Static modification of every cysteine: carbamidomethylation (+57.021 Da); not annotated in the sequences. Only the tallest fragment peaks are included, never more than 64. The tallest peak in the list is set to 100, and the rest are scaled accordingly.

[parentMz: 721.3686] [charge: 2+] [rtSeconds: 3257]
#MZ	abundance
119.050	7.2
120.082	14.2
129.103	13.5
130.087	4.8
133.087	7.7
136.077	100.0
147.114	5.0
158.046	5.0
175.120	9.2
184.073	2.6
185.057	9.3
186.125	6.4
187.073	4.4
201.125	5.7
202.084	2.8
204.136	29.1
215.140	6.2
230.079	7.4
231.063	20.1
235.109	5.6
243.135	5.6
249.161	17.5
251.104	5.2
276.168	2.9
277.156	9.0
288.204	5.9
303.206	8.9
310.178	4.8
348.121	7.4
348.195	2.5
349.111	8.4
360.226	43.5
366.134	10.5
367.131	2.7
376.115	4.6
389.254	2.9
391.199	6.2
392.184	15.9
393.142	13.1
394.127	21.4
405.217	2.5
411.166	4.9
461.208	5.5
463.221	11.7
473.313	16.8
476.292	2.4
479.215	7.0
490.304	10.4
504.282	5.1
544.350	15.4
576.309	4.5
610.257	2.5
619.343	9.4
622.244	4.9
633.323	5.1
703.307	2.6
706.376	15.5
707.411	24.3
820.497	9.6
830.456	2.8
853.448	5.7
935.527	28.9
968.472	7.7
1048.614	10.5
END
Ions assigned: y1-H2O 129.103 | y1-NH3 130.087 | imm Y 136.077 | y1 147.114 | y2-H2O 186.125 | y2 204.136 | b2 231.063 | internal YA 235.109 | internal YL-CO 249.161 | internal YL 277.156 | y3 303.206 | internal IYA 348.195 | y4 360.226 | a3 366.134 | b3-H2O 376.115 | internal DYL 392.184 | b3 394.127 | internal YAIG 405.217 | internal DIYA 463.221 | y5 473.313 | y6 544.350 | b5 622.244 | y7 707.411 | y8 820.497 | y9 935.527 | y10 1048.614
Possible sequences: {"N(deam)DYLDIYAIGVGK": 0.99}
Modified residues: deamidation on N1 | Elemental formula: C66H100N14O22 | Monoisotopic mass: 1440.7137 Da | Backbone bonds with an ion: 11 of 12 | Protein match: Complement C2 (C2, P06681) | Residues whose order the peaks leave open: N1-D2

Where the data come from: This sample is of Homo sapiens origin. Proteolysis was carried out with trypsin. The data were collected using HCD fragmentation.